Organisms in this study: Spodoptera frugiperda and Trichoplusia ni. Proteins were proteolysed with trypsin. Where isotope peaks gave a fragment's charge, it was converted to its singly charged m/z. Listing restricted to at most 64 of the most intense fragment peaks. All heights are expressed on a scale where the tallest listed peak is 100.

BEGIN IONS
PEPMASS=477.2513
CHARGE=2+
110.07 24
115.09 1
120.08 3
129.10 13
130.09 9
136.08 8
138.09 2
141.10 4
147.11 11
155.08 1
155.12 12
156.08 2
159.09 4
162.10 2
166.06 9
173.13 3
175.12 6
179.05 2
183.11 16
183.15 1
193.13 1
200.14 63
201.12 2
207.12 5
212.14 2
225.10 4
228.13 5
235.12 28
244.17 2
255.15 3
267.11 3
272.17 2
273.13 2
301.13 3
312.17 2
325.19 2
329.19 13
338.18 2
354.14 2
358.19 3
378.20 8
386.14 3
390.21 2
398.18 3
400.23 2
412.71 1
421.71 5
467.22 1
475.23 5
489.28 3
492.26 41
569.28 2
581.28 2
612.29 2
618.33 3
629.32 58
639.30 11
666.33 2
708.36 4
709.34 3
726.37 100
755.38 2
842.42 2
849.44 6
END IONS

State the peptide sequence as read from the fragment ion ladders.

The precursor appears at m/z 477.2513 with charge 2+; its neutral mass is 952.488 Da.

Take water plus a proton (19.018) as the start and read the y series from the C-terminus:
y1 175.12: +156.10 = R
y2 272.17: +97.05 = P
y3 329.19: +57.02 = G
y4 492.26: +163.07 = Y
y5 629.32: +137.06 = H
y6 726.37: +97.05 = P
Last y ion to whole peptide (MH+): 227.13 = possibly A + R, or L/I + N, or Q + V (order not shown)

b series from the N-terminal end, starting value H+ (1.007):
b2 228.13: +227.12 = possibly A + R, or L/I + N, or Q + V (order not shown)
b3 325.19: +97.06 = P

Putting the steps together: [gap 227.12]PHYGPR. This is not a full sequence.

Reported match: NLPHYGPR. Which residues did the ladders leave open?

NL accounts for the 227.12 gap (calc. 227.127).
Calculated mass 952.488 Da; observed 952.488 Da.

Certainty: almost certain, 99%
Matched peaks:
110.07,Imm-H
136.08,Imm-Y
155.08,internal-GP
175.12,y1
200.14,a2
207.12,internal-PH-CO
228.13,b2
235.12,internal-PH
255.15,y2-NH3
272.17,y2
273.13,internal-HY-CO
301.13,internal-HY
312.17,y3-NH3
325.19,b3
329.19,y3
398.18,internal-PHY
475.23,y4-NH3
492.26,y4
612.29,y5-NH3
629.32,y5
709.34,y6-NH3
726.37,y6